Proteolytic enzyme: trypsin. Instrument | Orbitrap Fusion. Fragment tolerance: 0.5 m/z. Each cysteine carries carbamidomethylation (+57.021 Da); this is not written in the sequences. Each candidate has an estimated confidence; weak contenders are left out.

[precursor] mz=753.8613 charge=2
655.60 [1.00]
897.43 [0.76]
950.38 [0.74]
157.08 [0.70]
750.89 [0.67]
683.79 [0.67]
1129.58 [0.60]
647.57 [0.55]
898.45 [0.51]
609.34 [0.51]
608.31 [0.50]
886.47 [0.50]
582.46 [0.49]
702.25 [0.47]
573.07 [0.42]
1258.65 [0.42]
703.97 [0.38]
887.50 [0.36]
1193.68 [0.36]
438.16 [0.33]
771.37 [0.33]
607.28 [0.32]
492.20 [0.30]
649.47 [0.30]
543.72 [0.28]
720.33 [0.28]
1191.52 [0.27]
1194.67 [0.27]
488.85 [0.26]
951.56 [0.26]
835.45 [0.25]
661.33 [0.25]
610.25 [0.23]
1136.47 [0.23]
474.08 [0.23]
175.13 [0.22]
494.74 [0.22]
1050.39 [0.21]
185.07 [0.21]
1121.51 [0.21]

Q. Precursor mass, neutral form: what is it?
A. 1505.708 Da. Working: subtract the proton mass 1.00728 from the m/z, then multiply by 2.

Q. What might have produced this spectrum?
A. AIEGSVDDLDLM[+15.9949]GR
Confidence: 99%

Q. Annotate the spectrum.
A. y8 (950.38); a2 (157.08); y11 (1193.68); y5 (607.28); y4 (492.20); y6 (720.33); y11 M+1 (1194.67); y8 M+1 (951.56); y7 (835.45); y10 (1136.47); y4-H2O (474.08); y1 (175.13); b2 (185.07)

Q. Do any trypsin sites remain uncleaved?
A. Count: 0.

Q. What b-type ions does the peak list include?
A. b2.

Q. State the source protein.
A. ABC transporter F family member 5 (ABCF5, Q9LV93), residues 202 to 215; it is shared, with other genes numbering 1.